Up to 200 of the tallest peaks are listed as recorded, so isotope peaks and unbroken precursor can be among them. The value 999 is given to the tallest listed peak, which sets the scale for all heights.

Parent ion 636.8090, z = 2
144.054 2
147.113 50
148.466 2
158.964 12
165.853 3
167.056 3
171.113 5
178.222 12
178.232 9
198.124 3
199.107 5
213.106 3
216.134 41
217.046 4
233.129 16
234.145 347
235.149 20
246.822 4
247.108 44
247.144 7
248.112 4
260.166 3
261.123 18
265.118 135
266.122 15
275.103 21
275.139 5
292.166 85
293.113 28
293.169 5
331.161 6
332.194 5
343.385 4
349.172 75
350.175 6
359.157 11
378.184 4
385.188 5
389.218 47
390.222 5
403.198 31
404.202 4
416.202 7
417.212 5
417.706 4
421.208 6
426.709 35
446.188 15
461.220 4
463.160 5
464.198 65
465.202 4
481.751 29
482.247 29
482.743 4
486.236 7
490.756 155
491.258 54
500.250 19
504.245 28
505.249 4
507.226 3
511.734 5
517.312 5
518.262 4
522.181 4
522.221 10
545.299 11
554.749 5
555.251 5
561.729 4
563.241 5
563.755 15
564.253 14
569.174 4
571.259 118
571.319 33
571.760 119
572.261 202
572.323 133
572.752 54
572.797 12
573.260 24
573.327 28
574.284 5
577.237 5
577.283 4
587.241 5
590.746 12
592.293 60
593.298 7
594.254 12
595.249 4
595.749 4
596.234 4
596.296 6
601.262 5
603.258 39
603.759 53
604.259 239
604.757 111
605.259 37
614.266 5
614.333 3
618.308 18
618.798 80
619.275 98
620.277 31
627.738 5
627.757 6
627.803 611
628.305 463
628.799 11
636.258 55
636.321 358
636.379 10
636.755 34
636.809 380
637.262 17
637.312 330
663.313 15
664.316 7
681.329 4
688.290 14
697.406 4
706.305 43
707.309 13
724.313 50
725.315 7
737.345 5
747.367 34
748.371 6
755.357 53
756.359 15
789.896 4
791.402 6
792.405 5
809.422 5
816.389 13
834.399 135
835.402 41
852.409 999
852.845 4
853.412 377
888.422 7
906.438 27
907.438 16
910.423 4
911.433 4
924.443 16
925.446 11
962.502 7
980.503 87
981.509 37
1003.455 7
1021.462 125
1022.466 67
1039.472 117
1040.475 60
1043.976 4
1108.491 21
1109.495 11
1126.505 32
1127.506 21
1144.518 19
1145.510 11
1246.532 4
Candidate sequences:
1) EYKPYKDDSK: 0.99
Formula: C57H85N13O20 | Mass error: +0.1 ppm | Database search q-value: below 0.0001 | Protein: Bcl-2-associated transcription factor 1 (Bclaf1, Q8K019) | Protein positions: 730-739 | Observed mass: 1271.603 Da
Peak labels: 147.11 is y(1), 216.13 is y(2)-H2O, 233.13 is int. PY-CO, 234.15 is y(2), 235.15 is y(2) M+1, 261.12 is int. PY, 265.12 is a(2), 266.12 is a(2) M+1, 275.10 is b(2)-H2O, 292.17 is int. YK, 293.11 is b(2), 293.17 is int. YK M+1, 331.16 is y(3)-H2O, 349.17 is y(3), 350.18 is y(3) M+1, 359.16 is int. KDD, 378.18 is y(6)^2, 389.22 is int. YKP, 390.22 is int. YKP M+1, 403.20 is b(3)-H2O, 404.20 is b(3)-H2O M+1, 417.71 is y(7)-H2O^2, 421.21 is b(3), 426.71 is y(7)^2, 446.19 is y(4)-H2O, 464.20 is y(4), 465.20 is y(4) M+1, 481.75 is y(8)-H2O^2, 490.76 is y(8)^2, 491.26 is y(8)^2 M+1, 500.25 is b(4)-H2O, 504.25 is int. PYKD, 505.25 is int. PYKD M+1, 517.31 is int. KPYK, 518.26 is b(4), 522.22 is int. YKDD, 554.75 is b(9)-H2O^2, 555.25 is b(9)-H2O^2 M+1, 563.76 is b(9)^2, 564.25 is b(9)^2 M+1, 574.28 is y(5)-H2O, 592.29 is y(5), 593.30 is y(5) M+1, 619.28 is int. PYKDD, 620.28 is int. PYKDD M+1, 627.80 is prec-H2O^2, 628.31 is prec-H2O^2 M+1, 636.81 is prec^2, 637.31 is prec^2 M+1, 663.31 is b(5)-H2O, 664.32 is b(5)-H2O M+1, 681.33 is b(5), 706.31 is int. PYKDDS, 707.31 is int. PYKDDS M+1, 737.35 is y(6)-H2O, 755.36 is y(6), 756.36 is y(6) M+1, 791.40 is b(6)-H2O, 792.41 is b(6)-H2O M+1, 809.42 is b(6), 834.40 is y(7)-H2O, 835.40 is y(7)-H2O M+1, 852.41 is y(7), 853.41 is y(7) M+1, 906.44 is b(7)-H2O, 907.44 is b(7)-H2O M+1, 924.44 is b(7), 925.45 is b(7) M+1, 962.50 is y(8)-H2O, 980.50 is y(8), 981.51 is y(8) M+1, 1021.46 is b(8)-H2O, 1022.47 is b(8)-H2O M+1, 1039.47 is b(8), 1040.48 is b(8) M+1, 1108.49 is b(9)-H2O, 1109.50 is b(9)-H2O M+1, 1126.51 is b(9), 1127.51 is b(9) M+1

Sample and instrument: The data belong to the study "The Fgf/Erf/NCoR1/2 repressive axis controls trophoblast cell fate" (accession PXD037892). Taxon: Mus musculus. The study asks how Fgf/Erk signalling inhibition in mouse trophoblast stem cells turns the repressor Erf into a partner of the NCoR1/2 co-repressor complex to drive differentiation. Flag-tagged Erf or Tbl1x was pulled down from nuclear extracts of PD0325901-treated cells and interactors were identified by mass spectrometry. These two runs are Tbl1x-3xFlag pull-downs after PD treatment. Sample conditions: strain: TSGFP trophoblast stem cell line; material: trophoblast stem cells; genotype: Tbl1x-3xFlag overexpression; treatment: PD0325901; dose: 3 µM; extract: anti-FLAG co-immunoprecipitation of nuclear extract, on-bead digest; method: Orbitrap Fusion Lumos. The digestion used trypsin. Precursor fragmentation: HCD.